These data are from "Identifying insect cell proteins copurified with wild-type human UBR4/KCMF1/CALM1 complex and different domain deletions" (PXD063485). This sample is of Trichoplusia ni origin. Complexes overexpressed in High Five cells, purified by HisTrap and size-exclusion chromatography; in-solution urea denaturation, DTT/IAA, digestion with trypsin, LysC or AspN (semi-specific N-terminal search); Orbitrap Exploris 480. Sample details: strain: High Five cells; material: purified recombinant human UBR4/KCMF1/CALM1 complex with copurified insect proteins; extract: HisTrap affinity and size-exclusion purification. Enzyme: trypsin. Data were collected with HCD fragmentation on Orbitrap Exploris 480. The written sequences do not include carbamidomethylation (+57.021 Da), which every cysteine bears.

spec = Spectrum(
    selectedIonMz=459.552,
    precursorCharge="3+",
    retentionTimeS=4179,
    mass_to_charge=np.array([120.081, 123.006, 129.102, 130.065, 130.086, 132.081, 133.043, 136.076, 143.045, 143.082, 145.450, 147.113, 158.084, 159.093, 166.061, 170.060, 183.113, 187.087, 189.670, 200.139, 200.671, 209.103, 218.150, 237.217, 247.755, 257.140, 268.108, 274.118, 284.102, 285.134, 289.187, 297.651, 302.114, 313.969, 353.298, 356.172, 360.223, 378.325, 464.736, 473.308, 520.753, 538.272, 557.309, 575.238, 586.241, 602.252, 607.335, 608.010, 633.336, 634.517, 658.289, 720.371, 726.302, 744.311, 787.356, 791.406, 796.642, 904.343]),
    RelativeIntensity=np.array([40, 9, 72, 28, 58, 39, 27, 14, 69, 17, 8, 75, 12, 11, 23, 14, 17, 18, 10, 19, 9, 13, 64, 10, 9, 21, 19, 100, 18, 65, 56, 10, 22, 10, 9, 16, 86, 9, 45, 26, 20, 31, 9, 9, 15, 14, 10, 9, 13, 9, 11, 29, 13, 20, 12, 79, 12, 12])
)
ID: DWFHASCIAAAK
Est. probability: 0.99
Other possibilities: none in contention
Modifications: only the fixed ones
Calculated monoisotopic mass: 1375.6343 Da
Share of listed intensity explained: 70%
Backbone bonds with an ion: 10 of 11
Protein: [histone H3]-trimethyl-L-lysine(4) demethylase (LOC113495873, A0A7E5VQQ5)
Position in protein: 1151-1162
Residues the ladder does not order: D1-W2
Assigned peaks: 120.081: imm. F, 129.102: y1-H2O, 130.086: y1-NH3, 133.043: imm. C(cam), 143.082: int(AA), 147.113: y1, 159.093: imm. W, 200.139: y2-H2O, 209.103: int(HA), 218.150: y2, 257.140: int(FH-CO), 274.118: a2, 284.102: b2-H2O, 285.134: int(FH), 289.187: y3, 302.114: b2, 356.172: int(FHA), 360.223: y4, 464.736: y9++, 473.308: y5, 538.272: y10++, 586.241: b4, 633.336: y6, 720.371: y7, 726.302: b6-H2O, 744.311: b6, 791.406: y8, 904.343: b7